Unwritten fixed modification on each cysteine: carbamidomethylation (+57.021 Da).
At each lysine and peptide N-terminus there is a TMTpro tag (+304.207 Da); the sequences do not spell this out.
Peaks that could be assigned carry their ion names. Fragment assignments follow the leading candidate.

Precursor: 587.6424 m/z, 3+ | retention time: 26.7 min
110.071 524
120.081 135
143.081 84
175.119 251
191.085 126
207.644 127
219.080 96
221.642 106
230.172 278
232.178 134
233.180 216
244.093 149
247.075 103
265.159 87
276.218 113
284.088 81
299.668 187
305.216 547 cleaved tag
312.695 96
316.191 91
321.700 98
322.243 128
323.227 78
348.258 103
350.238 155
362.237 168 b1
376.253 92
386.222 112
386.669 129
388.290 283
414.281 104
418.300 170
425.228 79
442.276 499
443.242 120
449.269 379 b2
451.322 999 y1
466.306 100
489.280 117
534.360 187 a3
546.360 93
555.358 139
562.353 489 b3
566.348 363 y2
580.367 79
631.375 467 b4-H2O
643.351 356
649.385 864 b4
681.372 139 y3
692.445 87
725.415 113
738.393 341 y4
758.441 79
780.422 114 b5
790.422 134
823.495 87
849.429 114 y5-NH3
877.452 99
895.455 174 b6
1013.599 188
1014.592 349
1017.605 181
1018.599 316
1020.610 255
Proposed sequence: GSLSMDQGDDK (0.90)
PTMs: only the fixed ones; Elemental formula: C60[13C]14H123N15[15N]4O27S; Cleavages seen: 10 of 10; From protein: Signal-induced proliferation-associated 1-like protein 1 (SIPA1L1, O43166); Protein positions: 396-406; Neutral mass: 1759.905 Da; Stretches of unproven order: none

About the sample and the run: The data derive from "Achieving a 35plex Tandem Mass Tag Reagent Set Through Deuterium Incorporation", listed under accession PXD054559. Origin (species): Homo sapiens. Sample conditions: material: cells. Enzyme used for proteolysis: trypsin. Dissociation method: HCD.